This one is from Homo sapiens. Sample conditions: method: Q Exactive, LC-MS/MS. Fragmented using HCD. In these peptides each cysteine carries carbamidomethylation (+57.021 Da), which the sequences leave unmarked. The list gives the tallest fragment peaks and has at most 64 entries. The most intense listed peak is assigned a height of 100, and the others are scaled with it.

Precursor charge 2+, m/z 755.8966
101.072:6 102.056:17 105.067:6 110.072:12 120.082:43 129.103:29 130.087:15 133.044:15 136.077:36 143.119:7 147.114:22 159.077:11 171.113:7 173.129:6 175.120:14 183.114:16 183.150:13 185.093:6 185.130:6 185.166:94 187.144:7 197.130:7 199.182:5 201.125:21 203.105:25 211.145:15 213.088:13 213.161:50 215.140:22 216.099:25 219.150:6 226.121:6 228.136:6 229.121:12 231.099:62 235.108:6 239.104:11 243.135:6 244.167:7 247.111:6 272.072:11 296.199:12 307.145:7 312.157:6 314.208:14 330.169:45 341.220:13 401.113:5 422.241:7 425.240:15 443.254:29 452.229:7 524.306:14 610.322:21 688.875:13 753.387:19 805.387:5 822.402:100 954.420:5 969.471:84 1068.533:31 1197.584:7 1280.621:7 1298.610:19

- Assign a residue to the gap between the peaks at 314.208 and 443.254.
  Observed 129.046, residue mass 129.043, matched to glutamate (E).

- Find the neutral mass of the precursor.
  1509.779 Da, calculated as (m/z − 1.00728) × 2.

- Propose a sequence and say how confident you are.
  LVTEVFPDSTFQK
Conf.: very high, 99%

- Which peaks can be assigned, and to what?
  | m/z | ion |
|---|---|
| 101.072 | immonium Q |
| 102.056 | immonium E |
| 120.082 | immonium F |
| 129.103 | y1-H2O+ |
| 130.087 | y1-NH3+ |
| 147.114 | y1+ |
| 173.129 | internal-VT-CO |
| 183.114 | internal-VT-H2O |
| 185.093 | internal-PD-CO |
| 185.166 | a2+ |
| 201.125 | internal-VT |
| 203.105 | internal-TE-CO |
| 213.088 | internal-PD |
| 213.161 | b2+ |
| 229.121 | internal-EV |
| 231.099 | internal-TE |
| 296.199 | b3-H2O+ |
| 312.157 | internal-VTE-H2O |
| 314.208 | b3+ |
| 330.169 | internal-VTE |
| 422.241 | y3+ |
| 425.240 | b4-H2O+ |
| 443.254 | b4+ |
| 524.306 | b5-H2O+ |
| 610.322 | y5+ |
| 822.402 | y7+ |
| 969.471 | y8+ |
| 1068.533 | y9+ |
| 1197.584 | y10+ |
| 1280.621 | y11-H2O+ |

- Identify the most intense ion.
  What appears at m/z 822.402 is y7+, namely the last 7 residues (PDSTFQK), charge 1+.